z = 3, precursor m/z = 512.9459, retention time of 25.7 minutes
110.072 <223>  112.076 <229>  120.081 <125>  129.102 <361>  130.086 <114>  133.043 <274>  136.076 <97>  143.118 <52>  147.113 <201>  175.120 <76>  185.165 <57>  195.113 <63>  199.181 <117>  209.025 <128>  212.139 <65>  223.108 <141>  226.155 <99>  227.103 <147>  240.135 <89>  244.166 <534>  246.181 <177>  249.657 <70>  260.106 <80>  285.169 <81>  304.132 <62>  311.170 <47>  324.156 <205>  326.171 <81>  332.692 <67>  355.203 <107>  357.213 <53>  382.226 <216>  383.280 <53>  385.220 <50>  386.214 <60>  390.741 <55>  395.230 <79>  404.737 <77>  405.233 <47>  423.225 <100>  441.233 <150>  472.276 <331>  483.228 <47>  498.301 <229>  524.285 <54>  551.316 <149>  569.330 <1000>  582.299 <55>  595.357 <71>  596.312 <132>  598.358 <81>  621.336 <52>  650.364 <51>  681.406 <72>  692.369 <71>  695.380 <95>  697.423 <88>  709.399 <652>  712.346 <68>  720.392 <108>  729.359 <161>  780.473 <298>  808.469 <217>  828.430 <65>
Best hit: ILRDPNVC(+57.02)PPEVK
Est. probability: 99%
Other possibilities: none in contention
Calculated monoisotopic mass: 1535.8130 Da; Precursor mass error: +1.9 ppm; Intensity explained: 63%; Cleavages seen: 9 of 12
Matched peaks: y1-H2O 129.102 | y1-NH3 130.086 | Imm-C(cam) 133.043 | y1 147.113 | int. PP 195.113 | a2 199.181 | int. PE 227.103 | y2 246.181 | b4++ 249.657 | int. VC(+57.02) 260.106 | y5++ 285.169 | int. PNV 311.170 | int. PPE 324.156 | int. PEV 326.171 | b6++ 355.203 | y3-H2O 357.213 | b3 383.280 | int. LRD 385.220 | b7++ 404.737 | int. PPEV 423.225 | y4 472.276 | int. RDPN 483.228 | b4 498.301 | y5-H2O 551.316 | y5 569.330 | b5 595.357 | a6 681.406 | b6-NH3 692.369 | b6 709.399 | y6 729.359 | a7 780.473 | b7 808.469 | y7 828.430

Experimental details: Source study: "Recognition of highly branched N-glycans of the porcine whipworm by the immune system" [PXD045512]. The sample was prepared from Trichuris suis. Digestion of the proteins employed trypsin. The instrument used was Q Exactive.